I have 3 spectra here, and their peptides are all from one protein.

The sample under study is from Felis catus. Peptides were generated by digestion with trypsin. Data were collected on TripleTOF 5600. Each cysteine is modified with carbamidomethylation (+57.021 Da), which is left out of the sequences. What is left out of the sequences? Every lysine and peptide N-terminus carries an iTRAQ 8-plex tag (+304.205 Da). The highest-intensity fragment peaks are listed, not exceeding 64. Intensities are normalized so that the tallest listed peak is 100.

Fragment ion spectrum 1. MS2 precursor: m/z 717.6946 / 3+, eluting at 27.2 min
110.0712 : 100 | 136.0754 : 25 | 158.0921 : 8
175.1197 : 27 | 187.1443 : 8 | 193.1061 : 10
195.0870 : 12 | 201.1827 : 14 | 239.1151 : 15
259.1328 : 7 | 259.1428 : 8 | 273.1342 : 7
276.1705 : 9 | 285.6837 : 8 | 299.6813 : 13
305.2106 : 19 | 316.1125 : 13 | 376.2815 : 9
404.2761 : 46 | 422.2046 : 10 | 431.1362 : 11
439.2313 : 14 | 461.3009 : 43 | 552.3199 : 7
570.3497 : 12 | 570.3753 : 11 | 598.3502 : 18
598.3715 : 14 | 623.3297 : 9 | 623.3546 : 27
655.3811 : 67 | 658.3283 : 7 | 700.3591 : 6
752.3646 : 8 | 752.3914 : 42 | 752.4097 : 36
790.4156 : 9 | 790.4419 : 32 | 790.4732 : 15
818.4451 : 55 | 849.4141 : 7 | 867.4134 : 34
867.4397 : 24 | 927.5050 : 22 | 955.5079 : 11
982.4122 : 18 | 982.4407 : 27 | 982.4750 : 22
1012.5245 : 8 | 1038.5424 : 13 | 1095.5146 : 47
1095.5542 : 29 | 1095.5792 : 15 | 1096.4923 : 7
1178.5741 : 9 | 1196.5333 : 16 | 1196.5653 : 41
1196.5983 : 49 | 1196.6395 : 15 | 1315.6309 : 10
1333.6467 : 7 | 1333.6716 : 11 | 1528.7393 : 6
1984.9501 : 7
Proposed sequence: VGHGYHTLDDEALYTR (confident, 99%)
Interpreted peaks: 110.0712: Imm-H, 136.0754: Imm-Y, 158.0921: y1-NH3, 175.1197: y1, 195.0870: GH internal, 239.1151: HT internal, 259.1428: y2-NH3, 276.1705: y2, 299.6813: b3++, 305.2106: cleaved tag, 316.1125: DEA internal, 376.2815: a1, 404.2761: b1, 422.2046: y3-NH3, 439.2313: y3, 461.3009: b2, 552.3199: y4, 570.3753: a3, 598.3715: b3, 623.3546: y5, 655.3811: b4, 658.3283: y11-H2O++, 700.3591: b10++, 752.3914: y6, 818.4451: b5, 849.4141: y7-H2O, 867.4134: y7, 927.5050: a6, 955.5079: b6, 982.4407: y8, 1038.5424: b7-H2O, 1095.5146: y9, 1178.5741: y10-H2O, 1196.5653: y10, 1315.6309: y11-H2O, 1333.6467: y11, 1528.7393: b11

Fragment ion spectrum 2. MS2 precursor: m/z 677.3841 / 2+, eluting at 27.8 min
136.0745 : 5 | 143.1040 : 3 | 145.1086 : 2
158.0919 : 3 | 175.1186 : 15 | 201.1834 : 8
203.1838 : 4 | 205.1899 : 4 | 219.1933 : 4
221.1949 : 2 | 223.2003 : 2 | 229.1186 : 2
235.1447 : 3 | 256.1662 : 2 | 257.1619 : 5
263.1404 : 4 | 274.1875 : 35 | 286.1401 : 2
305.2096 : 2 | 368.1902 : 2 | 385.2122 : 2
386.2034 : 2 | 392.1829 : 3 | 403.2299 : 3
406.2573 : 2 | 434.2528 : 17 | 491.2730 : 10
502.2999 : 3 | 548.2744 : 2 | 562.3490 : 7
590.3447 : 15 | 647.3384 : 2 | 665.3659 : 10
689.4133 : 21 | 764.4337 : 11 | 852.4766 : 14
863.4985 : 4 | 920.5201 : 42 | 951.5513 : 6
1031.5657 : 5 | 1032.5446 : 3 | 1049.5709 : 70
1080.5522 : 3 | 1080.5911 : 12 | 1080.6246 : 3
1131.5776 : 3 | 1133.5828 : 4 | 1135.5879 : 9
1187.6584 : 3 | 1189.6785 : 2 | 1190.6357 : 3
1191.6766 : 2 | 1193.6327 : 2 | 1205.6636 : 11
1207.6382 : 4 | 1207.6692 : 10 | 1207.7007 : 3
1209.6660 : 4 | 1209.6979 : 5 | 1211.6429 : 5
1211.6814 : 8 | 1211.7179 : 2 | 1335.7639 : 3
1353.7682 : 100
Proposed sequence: EGVVYVEVR (confident, 99%)
Interpreted peaks: 136.0745: Imm-Y, 158.0919: y1-NH3, 175.1186: y1, 229.1186: VE internal, 235.1447: VY-CO internal, 256.1662: GVV internal, 257.1619: y2-NH3, 263.1404: VY internal, 274.1875: y2, 386.2034: y3-NH3, 392.1829: YVE internal, 403.2299: y3, 406.2573: a1, 434.2528: b1, 491.2730: b2, 502.2999: y4, 562.3490: a3, 590.3447: b3, 665.3659: y5, 689.4133: b4, 764.4337: y6, 852.4766: b5, 863.4985: y7, 920.5201: y8, 951.5513: b6, 1080.5911: b7, 1353.7682: precursor

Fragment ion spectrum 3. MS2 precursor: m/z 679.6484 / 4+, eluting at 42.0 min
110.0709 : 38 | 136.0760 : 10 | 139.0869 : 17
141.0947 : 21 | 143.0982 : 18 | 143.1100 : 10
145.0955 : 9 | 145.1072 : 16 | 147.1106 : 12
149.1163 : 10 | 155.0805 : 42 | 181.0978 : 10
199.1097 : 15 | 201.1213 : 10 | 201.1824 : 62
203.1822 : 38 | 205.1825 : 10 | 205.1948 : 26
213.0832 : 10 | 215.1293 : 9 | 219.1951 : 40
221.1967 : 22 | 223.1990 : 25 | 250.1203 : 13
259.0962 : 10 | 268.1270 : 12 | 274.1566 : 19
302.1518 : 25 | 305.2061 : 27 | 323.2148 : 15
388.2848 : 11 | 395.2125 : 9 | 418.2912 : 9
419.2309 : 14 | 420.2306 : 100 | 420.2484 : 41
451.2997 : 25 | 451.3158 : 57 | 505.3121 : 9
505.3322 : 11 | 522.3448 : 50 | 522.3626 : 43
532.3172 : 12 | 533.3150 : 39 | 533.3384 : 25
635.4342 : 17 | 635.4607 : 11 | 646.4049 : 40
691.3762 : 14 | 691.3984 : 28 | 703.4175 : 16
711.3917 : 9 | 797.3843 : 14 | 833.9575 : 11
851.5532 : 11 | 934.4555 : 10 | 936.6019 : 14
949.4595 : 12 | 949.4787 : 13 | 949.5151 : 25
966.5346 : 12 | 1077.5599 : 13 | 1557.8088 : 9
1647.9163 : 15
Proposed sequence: DIIGMDKPTSLPGFLAK (confident, 99%)
Interpreted peaks: 302.1518: IGM internal, 420.2306: b1, 451.3158: y1, 505.3322: a2, 522.3626: y2, 533.3150: b2, 635.4342: y3, 646.4049: b3, 691.3984: b7++, 703.4175: b4, 833.9575: b10++, 949.4787: b6

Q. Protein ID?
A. adenosine deaminase (ADA, A0ABI7YGA6).

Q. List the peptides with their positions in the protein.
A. DIIGMDKPTSLPGFLAK (48-64), EGVVYVEVR (93-101), VGHGYHTLDDEALYTR (212-227).

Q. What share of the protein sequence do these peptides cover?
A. Coverage: 42 of 431 residues, 10%.